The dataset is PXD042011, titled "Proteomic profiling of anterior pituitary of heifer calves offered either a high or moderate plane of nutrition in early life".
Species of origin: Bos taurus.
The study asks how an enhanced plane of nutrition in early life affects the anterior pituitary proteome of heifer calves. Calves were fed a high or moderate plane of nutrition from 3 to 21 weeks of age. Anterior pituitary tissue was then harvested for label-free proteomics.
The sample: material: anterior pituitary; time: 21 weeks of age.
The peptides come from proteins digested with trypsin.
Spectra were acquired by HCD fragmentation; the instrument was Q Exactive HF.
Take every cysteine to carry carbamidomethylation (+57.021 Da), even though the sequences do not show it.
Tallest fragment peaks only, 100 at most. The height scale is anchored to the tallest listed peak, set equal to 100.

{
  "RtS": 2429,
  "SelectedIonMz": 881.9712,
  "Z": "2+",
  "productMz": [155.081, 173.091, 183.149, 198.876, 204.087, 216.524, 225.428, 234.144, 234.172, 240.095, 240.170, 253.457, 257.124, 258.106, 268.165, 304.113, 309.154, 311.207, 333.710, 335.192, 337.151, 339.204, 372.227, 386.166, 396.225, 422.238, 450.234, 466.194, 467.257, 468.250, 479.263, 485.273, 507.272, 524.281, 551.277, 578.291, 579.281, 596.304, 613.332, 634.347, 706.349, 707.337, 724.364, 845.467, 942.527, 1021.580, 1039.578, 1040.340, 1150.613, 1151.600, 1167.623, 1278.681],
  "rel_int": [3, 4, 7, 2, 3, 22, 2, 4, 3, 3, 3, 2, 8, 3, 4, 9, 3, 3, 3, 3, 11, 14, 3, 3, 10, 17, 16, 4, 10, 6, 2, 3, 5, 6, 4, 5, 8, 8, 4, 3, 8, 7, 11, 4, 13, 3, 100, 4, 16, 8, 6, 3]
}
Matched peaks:
y2	234.14
y3	335.19
y5	507.27
y8	845.47
y9	942.53
y10	1039.58
y11	1167.62
b3	258.11
b5	468.25
b6	596.30
b7	724.36
y10-H2O	1021.58
y11-NH3	1150.61
y12-NH3	1278.68
b3-H2O	240.10
b4-H2O	337.15
b5-H2O	450.23
b6-H2O	578.29
b6-NH3	579.28
b7-H2O	706.35
b7-NH3	707.34
a2	173.09
int GP	155.08
int QQ	257.12
int GPL	268.17
int PLQ	339.20
int GPLQ	396.23
Plausible peptides: {"EAGPLQQPPPQLTATSK": 0.99}
Precursor mass error: +1.0 ppm
Matched intensity: 68%
Bonds covered: 9 of 16
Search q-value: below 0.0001
From protein: Laminin subunit alpha-5 (LAMA5, A0A3Q1MA79)
Observed mass: 1761.928 Da
Stretches of unproven order: E1-G3, P4-L5, P10-L12, T13-A14, S16-K17